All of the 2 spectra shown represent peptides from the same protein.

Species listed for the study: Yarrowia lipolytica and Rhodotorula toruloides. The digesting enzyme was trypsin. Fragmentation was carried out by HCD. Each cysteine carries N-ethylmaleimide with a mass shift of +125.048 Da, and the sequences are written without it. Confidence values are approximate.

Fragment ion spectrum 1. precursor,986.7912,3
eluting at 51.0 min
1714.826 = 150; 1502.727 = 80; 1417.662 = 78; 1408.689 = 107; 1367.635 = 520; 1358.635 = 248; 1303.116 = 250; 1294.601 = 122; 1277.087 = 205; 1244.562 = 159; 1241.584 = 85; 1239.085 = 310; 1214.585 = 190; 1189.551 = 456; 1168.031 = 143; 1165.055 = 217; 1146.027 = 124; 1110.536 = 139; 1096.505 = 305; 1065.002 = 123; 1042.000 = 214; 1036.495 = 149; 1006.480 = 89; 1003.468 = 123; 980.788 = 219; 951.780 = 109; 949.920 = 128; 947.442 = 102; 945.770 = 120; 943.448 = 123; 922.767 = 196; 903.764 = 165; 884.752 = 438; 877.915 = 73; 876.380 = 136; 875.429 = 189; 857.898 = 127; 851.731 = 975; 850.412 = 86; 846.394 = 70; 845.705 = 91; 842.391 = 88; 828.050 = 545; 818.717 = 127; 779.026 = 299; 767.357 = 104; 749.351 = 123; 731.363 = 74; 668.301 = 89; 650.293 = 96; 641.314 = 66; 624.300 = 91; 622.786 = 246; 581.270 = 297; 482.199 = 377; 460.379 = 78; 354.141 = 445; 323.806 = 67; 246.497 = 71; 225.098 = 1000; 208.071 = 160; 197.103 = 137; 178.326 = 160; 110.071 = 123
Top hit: SHEQVSVGEGPHPATQEGALAHDFAVGGSS
P(correct): 0.99
Ion assignments: {"H immonium": 110.071, "a2": 197.103, "b2": 225.098, "b3": 354.141, "b4": 482.199, "b5": 581.270, "b12(2+)": 622.786, "y7": 624.300, "b6-H2O": 650.293, "b6": 668.301, "b7-H2O": 749.351, "b7": 767.357, "y18(2+)": 857.898, "y9": 876.380, "b19(2+)": 949.920, "precursor-H2O(3+)": 980.788, "y21(2+)": 1003.468, "b20(2+)": 1006.480, "b21(2+)": 1042.000, "y23(2+)": 1096.505, "b22(2+)": 1110.536, "y24(2+)": 1146.027, "b23(2+)": 1168.031, "y25(2+)": 1189.551, "y26(2+)": 1239.085, "b24(2+)": 1241.584, "b12": 1244.562, "b25(2+)": 1277.087, "y27-NH3(2+)": 1294.601, "y27(2+)": 1303.116, "y28-H2O(2+)": 1358.635, "y28(2+)": 1367.635, "y18": 1714.826}

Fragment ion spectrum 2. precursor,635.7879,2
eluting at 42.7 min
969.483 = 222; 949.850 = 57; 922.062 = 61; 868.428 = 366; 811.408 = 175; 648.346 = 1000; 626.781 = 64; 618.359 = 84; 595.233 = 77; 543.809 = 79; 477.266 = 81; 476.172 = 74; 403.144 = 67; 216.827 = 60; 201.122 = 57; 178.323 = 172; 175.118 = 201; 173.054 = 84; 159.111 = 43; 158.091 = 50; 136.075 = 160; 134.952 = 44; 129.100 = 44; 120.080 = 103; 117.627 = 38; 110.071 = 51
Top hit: GDETGYPFTAGR
P(correct): 0.99
Ion assignments: {"F immonium": 120.080, "Y immonium": 136.075, "y1-NH3": 158.091, "b2": 173.054, "y1": 175.118, "b4": 403.144, "precursor-H2O(2+)": 626.781, "y6": 648.346, "y7": 811.408, "y8": 868.428, "y9": 969.483}

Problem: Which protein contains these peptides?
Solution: BY PROTMAP: gi|472586646|gb|EMS24165.1| arrestin/PY protein 1 [Rhodosporidium toruloides NP11] gi|647398058|emb|CDR41665.1| RHTO0S06e03994g1_1 [Rhodosporidium toruloides] (FGENESH: predicted gene_3.343, A0A0K3CFP9, Rhodotorula toruloides).

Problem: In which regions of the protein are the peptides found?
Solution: GDETGYPFTAGR (306-317), SHEQVSVGEGPHPATQEGALAHDFAVGGSS (886-915).

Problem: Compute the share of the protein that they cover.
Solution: 42 of 915 residues; coverage 5%.